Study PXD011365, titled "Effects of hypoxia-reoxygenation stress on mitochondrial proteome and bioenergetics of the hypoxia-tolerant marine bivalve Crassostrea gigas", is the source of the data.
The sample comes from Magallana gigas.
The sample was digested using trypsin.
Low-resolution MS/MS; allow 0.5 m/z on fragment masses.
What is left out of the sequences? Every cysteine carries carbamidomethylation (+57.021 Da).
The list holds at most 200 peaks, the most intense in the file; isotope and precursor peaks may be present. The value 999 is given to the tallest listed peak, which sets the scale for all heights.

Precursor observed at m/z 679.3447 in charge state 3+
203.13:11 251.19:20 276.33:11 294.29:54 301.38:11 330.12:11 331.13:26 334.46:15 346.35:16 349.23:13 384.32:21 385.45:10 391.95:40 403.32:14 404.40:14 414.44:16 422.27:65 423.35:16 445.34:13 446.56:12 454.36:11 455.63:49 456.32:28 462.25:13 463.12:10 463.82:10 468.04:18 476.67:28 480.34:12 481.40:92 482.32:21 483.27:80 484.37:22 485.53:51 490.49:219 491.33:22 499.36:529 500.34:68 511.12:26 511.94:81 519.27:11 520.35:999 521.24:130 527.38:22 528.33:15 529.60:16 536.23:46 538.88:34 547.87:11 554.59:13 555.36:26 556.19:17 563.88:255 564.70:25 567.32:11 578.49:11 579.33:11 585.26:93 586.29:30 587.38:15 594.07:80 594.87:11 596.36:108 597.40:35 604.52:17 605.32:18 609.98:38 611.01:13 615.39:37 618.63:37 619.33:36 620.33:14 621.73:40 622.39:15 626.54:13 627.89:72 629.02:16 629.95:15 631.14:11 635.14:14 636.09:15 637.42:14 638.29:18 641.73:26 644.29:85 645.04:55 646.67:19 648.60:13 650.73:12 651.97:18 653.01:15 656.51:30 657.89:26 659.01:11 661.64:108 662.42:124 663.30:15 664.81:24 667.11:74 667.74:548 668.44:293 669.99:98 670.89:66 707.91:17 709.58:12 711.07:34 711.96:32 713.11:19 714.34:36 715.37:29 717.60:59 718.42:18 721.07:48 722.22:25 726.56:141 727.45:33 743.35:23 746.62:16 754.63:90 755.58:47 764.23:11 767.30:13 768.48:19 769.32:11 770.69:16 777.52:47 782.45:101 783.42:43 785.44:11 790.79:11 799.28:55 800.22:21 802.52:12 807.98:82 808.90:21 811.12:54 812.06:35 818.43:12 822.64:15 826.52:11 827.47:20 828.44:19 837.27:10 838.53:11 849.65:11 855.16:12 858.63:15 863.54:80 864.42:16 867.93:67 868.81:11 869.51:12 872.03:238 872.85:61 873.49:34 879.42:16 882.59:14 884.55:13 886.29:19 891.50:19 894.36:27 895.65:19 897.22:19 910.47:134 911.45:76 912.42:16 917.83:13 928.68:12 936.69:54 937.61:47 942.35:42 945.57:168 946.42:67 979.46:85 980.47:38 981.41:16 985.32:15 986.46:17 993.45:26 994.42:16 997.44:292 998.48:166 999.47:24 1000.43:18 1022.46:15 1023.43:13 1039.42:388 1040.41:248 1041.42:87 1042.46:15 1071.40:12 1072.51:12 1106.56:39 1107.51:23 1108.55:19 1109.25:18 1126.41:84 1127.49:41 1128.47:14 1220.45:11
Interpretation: RVQVLADQSPNNEYQFK
Certainty: 0.99
Modifications: none
Formula: C89H138N26O29
Theoretical neutral mass: 2035.0123 Da
Precursor mass error: -0.0 ppm
Matched intensity: 47%
Bond coverage: 12 of 16
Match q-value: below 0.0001
Neutral mass: 2035.012 Da
Stretches of unproven order: R1-Q3, A6-D7
Explained peaks:
384.32: b3
422.27: y3
423.35: y3 M+1
483.27: b4
484.37: b4 M+1
499.36: b9++
520.35: y8++
563.88: y9++
585.26: y4
586.29: y4 M+1
596.36: b5
597.40: b5 M+1
627.89: y10++
661.64: b12++
714.34: y5
726.56: b13++
777.52: y13++
782.45: b7
783.42: b7 M+1
807.98: b14++
872.03: b15++
910.47: b8
911.45: b8 M+1
942.35: y7
945.57: b16++
979.46: b9-H2O
997.44: b9
998.48: b9 M+1
1039.42: y8
1040.41: y8 M+1
1126.41: y9
1127.49: y9 M+1